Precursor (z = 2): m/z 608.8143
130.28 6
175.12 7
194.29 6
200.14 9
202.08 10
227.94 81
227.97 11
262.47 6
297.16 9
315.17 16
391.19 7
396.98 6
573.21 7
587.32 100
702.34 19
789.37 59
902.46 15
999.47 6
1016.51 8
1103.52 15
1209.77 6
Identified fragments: 587.32 is y5 | 789.37 is y7 | 702.34 is y6 | 315.17 is b3 | 1103.52 is y10 | 902.46 is y8 | 202.08 is internal SN | 297.16 is b3-H2O | 1016.51 is y9 | 391.19 is y3 | 175.12 is y1 | 999.47 is y9-NH3
Possible identities:
  LSNLSDPVSER: 99%
Calculated monoisotopic mass: 1215.6095 Da; Error: +3.7 ppm; Backbone bonds with an ion: 8 of 10; Neutral mass: 1215.614 Da

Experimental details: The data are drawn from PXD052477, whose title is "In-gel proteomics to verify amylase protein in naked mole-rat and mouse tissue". Organisms in this study: Mus musculus and Heterocephalus glaber. The sample: extract: in-gel tryptic digest. The protein sample was treated with trypsin for digestion. Spectra were recorded on Orbitrap Exploris 480 using HCD fragmentation.